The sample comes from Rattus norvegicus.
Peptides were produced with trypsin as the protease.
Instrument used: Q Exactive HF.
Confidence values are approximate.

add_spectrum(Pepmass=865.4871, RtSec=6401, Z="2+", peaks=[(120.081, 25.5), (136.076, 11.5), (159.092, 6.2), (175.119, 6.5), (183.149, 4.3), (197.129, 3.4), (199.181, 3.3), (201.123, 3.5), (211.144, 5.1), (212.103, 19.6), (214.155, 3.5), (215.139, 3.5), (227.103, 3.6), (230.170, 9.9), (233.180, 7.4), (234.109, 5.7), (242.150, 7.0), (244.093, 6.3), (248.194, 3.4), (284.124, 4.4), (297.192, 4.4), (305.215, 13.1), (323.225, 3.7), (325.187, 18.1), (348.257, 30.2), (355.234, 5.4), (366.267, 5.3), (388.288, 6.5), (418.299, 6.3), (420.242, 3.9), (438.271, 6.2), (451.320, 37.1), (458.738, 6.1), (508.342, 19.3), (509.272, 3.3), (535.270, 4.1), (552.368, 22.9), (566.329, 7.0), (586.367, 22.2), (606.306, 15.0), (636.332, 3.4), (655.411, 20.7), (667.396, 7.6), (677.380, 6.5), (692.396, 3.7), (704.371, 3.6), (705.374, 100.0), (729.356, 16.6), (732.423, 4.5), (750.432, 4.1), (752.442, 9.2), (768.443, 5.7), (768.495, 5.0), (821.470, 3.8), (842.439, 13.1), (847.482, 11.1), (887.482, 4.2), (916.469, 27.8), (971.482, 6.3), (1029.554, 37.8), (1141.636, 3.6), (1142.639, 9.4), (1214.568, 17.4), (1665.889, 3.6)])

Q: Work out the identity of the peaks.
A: 234.109: y2 +TN, 420.242: b1 +[TMTpro]-D, 535.270: b2 +D, 606.306: b3 +A, 705.374: b4 +V, 916.469: b6 +PN, 1029.554: b7 +L, 1142.639: b8 +I, 677.380: a4, 325.187: internal PNL, 355.234: internal LIQ, 438.271: internal PNLI, 566.329: internal PNLIQ, 305.215: tag ion

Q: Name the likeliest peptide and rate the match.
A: [TMTpro]-DDAVPNLIQLITN
Match probability: 99%

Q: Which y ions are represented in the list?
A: y2.

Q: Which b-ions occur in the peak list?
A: b1, b2, b3, b4, b6, b7 and b8.

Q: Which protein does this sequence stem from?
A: AP-1 complex subunit gamma (Ap1g1, A0A8I5Y697), residues 463 to 475.

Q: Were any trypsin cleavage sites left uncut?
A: No, none.